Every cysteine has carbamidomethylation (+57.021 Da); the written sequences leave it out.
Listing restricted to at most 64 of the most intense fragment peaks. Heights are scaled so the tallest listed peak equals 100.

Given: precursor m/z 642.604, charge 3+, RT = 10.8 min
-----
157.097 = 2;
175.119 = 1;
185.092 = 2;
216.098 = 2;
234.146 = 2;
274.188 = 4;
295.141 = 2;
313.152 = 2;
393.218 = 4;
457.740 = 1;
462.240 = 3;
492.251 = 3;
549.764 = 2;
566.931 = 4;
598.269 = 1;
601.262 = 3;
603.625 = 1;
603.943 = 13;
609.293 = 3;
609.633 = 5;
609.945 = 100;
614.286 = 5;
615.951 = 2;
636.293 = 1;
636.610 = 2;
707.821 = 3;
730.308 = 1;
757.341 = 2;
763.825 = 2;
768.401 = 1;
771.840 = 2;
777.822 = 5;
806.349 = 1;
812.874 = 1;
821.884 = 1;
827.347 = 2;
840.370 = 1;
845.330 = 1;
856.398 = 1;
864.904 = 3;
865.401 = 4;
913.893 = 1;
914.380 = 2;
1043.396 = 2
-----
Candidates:
- EREADEDS[Phospho]EPEREVR, probability 99%
Molecular formula: C72H117N24O36P; Matched intensity: 65%; Bond coverage: 7 of 14; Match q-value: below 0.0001; Protein's organism: Mus musculus; Measured neutral mass: 1924.790 Da; Stretches of unproven order: E1-D5, P10-E13
Fragment ions: 175.119 y1, 274.188 y2, 393.218 y6²⁺, 457.740 y7²⁺, 601.262 b5, 730.308 b6, 845.330 b7, 768.401 y6-NH3, 492.251 y8-H3PO4²⁺, 549.764 y9-H3PO4²⁺, 614.286 y10-H3PO4²⁺, 771.840 y13-H3PO4²⁺, 1043.396 b9-H3PO4, 777.822 b13-H3PO4²⁺, 609.945 p-H3PO4³⁺

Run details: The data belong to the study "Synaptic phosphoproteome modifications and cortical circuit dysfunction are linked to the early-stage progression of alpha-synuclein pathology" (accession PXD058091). In terms of species, the sample is from Mus musculus. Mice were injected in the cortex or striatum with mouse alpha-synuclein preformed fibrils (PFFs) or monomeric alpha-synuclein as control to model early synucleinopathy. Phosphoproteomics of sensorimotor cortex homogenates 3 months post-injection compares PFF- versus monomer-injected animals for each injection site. Protease for the digest: trypsin. Data were collected with HCD fragmentation on Orbitrap Fusion Lumos.